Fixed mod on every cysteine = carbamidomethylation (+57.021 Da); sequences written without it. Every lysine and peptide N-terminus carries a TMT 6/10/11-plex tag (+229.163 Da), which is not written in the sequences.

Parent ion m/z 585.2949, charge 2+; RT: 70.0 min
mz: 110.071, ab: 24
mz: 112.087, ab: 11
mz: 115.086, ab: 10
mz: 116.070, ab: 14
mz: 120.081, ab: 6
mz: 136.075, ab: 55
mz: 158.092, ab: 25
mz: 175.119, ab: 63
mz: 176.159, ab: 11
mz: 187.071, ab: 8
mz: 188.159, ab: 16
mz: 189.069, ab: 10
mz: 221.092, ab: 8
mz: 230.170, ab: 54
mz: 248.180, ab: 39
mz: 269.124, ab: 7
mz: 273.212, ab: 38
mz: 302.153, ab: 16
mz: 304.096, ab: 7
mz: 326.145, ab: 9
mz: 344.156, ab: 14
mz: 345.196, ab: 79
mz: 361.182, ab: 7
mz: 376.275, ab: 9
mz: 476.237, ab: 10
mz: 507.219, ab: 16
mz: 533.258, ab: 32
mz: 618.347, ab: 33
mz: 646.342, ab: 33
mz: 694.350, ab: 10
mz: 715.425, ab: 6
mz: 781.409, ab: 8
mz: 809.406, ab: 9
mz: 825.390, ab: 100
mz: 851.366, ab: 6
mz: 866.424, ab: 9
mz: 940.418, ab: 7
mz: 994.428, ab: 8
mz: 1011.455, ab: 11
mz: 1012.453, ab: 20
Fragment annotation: 175.119 = y1 +R; 361.182 = y3 +GE; 694.350 = y6 +GLY; 825.390 = y7 +M; 345.196 = b1 +N(+0.98); 476.237 = b2 +M; 533.258 = b3 +G; 646.342 = b4 +L; 809.406 = b5 +Y; 866.424 = b6 +G; 158.092 = y1-NH3; 344.156 = y3-NH3; 507.219 = y4-NH3; 618.347 = a4; 781.409 = a5; 187.071 = internal GE; 189.069 = internal MG; 221.092 = internal YG; 302.153 = internal MGL; 112.087 = immonium R-NH3; 136.075 = immonium Y; 230.170 = intact tag
Putative peptide: N(+0.98)MGLYGER
Match probability: 99%
Molecular formula: C47[13C]4H81N12[15N]O16S; Error: +0.3 ppm; Bond coverage: 7 of 7; Residues whose order the peaks leave open: none

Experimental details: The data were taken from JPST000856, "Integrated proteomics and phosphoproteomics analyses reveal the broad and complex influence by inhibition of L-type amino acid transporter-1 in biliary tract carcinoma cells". The origin of the sample is Homo sapiens. Experimental condition: strain: KKU-213; material: biliary tract cancer cells; extract: whole proteome. Peptides were produced with trypsin as the protease. Instrument = Q Exactive.